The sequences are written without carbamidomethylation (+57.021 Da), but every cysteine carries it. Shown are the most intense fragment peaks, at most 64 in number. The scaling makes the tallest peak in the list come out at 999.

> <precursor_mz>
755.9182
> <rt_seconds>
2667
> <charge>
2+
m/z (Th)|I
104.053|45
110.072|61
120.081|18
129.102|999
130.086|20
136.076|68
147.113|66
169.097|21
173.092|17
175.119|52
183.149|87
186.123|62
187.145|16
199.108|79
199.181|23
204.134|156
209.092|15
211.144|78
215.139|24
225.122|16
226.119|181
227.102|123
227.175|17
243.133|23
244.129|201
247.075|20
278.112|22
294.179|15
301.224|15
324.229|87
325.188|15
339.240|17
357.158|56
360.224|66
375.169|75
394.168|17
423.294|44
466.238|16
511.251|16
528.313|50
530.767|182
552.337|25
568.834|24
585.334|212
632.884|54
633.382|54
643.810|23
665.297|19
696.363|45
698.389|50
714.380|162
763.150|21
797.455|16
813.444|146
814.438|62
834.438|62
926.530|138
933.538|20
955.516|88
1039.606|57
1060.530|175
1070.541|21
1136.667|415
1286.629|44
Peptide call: MDKPILVEGPAGVGK, 0.99
Mods: none
Molecular formula: C67H115N17O20S
Error: -0.4 ppm
Matched intensity: 66%
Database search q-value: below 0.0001
Source protein: ATPase, AAA family (MXAN_2989, Q1D825)
Position in protein: 43-57
Order taken from the database: M1-D2, P10-A11, G12-V13
Fragment annotation:
y1-H2O 129.102
y12 1136.667
y7 585.334
int. GPA 226.119
y8 714.380
y2 204.134
y9 813.444
y10 926.530
int. PIL 324.229
b3 375.169
y1 147.113
y4 360.224
y2-H2O 186.123
y11 1039.606
b3-H2O 357.158
y13^2 isotope 633.382
y13^2 632.884
y6 528.313
b6 698.389
immonium M 104.053
y8-H2O 696.363
int. PILV 423.294
int. PILVE 552.337
y12^2 568.834
y1-NH3 130.086
b2 247.075
int. KPI 339.240
b7 797.455
int. PAGV 325.188

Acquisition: Sample source (organism): Myxococcus xanthus DK 1622. Experimental condition: strain: DK1622 derivative. Protein digestion was performed with trypsin. Measured on Q Exactive.